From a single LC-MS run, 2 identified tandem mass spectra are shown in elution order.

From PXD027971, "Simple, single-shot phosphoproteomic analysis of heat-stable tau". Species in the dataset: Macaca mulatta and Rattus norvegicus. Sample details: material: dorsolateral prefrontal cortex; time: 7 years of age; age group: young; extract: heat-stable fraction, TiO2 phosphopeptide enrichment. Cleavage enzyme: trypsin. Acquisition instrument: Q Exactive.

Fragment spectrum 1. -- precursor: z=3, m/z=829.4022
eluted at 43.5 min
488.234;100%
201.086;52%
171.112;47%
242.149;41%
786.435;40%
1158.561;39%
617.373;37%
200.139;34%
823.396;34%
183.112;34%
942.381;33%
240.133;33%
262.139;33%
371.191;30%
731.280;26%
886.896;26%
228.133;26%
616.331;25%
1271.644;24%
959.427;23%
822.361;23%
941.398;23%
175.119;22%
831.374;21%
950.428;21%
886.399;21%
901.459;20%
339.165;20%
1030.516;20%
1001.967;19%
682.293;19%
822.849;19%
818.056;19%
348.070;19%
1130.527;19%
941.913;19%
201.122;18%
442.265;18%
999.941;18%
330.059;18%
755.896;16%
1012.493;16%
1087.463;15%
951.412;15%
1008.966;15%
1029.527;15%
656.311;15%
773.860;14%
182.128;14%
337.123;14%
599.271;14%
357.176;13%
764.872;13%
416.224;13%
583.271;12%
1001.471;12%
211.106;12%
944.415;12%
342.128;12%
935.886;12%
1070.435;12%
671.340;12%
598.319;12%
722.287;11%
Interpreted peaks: 171.112 is int GI; 200.139 is a2; 211.106 is b2-17; 228.133 is b2; 262.139 is y2; 339.165 is b3-18; 342.128 is int PED; 357.176 is b3; 371.191 is int IEQ; 488.234 is y4; 583.271 is b5-17; 598.319 is y5-18; 599.271 is b10-18^2+; 616.331 is y5; 656.311 is b11-17^2+; 755.896 is y13-17^2+; 786.435 is y7; 823.396 is prec-18^3+; 901.459 is y8; 1001.471 is y17^2+; 1001.967 is y17^2+ iso1; 1012.493 is y9-17; 1029.527 is y9; 1158.561 is y10; 1271.644 is y11
ID: QVEKN[+0.9840]DEDQKIEQDGIKPEDK
Probability correct: 85%
Lower-ranked matches: QVEKNDEDQ[+0.9840]KIEQDGIKPEDK [10%]
Mass error: +1.1 ppm
Taxon: Macaca mulatta

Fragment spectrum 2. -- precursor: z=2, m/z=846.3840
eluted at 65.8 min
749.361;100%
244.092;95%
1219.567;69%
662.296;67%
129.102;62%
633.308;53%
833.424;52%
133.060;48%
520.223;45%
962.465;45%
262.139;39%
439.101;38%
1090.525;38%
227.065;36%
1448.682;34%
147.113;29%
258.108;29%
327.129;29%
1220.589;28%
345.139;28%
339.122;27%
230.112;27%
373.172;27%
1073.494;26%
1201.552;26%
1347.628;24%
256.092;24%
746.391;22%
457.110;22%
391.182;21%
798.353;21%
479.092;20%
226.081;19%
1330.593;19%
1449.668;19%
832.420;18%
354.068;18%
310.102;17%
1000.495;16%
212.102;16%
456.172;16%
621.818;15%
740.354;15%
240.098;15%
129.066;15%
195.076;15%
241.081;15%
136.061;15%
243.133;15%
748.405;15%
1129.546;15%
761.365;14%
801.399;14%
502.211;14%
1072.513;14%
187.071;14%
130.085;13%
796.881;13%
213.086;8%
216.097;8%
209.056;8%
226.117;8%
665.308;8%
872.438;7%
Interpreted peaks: 129.102 is y1-18; 130.085 is y1-17; 147.113 is y1; 212.102 is int QT-18; 216.097 is a2; 226.081 is b2-18; 227.065 is b2-17; 230.112 is int QT; 240.098 is int QE-18; 243.133 is int LQ[+0.9840]; 244.092 is b2; 258.108 is int QE; 262.139 is y2; 327.129 is b3-18; 345.139 is b3; 373.172 is y3-18; 391.182 is y3; 456.172 is b4-17; 502.211 is y4-18; 520.223 is y4; 633.308 is y5; 665.308 is y11-18^2+; 746.391 is y6; 833.424 is y7; 962.465 is y8; 1072.513 is y9-18; 1073.494 is y9-17; 1090.525 is y9; 1201.552 is y10-18; 1219.567 is y10; 1330.593 is y11-17; 1347.628 is y11; 1448.682 is y12
ID: DQTQEQESLLQ[+0.9840]EDK
Probability correct: 99%
Mass error: +0.1 ppm